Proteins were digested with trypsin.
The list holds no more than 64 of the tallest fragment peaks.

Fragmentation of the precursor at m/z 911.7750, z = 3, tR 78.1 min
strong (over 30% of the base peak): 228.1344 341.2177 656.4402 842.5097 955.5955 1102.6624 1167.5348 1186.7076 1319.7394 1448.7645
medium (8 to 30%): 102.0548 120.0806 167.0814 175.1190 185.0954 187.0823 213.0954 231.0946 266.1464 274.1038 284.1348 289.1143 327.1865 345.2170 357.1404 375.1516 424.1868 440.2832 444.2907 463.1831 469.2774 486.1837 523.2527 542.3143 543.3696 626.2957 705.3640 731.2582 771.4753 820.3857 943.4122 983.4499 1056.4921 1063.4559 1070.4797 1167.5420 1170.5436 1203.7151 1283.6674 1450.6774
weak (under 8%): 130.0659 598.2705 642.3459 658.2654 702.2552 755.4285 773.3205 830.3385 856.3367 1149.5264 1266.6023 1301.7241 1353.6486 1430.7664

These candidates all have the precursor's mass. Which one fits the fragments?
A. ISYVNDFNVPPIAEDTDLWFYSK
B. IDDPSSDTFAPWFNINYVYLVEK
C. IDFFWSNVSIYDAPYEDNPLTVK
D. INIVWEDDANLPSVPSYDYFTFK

D fits best. Matched b and y ions per candidate: 0 for A, 0 for B, 1 for C and 13 for D.

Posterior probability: 0.99
Peak annotations: immonium E 102.05 | immonium F 120.08 | b2+ 228.13 | b3+ 341.22 | b4+ 440.28 | int. PSYD 463.18 | y5+ 705.36 | y6+ 820.39 | y7+ 983.45 | b9+ 1056.49 | y8+ 1070.48 | y9-H2O+ 1149.53 | y9+ 1167.53 | b10+ 1170.54 | y10+ 1266.60 | y11+ 1353.65 | y12+ 1450.68